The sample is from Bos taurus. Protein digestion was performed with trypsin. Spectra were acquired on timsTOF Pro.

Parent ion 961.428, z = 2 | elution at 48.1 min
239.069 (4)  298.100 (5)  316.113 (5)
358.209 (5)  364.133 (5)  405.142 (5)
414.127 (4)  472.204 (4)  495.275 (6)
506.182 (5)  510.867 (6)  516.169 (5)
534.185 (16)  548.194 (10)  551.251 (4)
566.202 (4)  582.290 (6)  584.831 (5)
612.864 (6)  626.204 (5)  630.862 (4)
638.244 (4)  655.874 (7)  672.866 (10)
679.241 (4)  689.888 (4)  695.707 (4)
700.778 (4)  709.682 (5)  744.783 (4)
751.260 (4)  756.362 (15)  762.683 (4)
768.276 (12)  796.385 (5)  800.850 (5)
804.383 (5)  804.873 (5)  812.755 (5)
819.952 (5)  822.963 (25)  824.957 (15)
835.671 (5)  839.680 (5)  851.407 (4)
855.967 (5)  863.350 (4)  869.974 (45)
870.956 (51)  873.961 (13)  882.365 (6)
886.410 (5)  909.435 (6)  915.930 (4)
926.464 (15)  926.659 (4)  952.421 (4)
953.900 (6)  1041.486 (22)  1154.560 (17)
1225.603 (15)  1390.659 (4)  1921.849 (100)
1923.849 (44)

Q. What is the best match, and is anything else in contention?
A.
1) DAEMSYAIDGLSSSHPNK	firm

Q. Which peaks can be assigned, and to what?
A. b3-H2O+ = 298.100 | b3+ = 316.113 | y3+ = 358.209 | y4+ = 495.275 | b5-H2O+ = 516.169 | b5+ = 534.185 | y5+ = 582.290 | b6-H2O+ = 679.241 | y7+ = 756.362 | b7+ = 768.276 | b8-H2O+ = 863.350 | y9-NH3+ = 909.435 | y9+ = 926.464 | p-H2O++ = 952.421 | y10+ = 1041.486 | y11+ = 1154.560 | y12+ = 1225.603 | p+ = 1921.849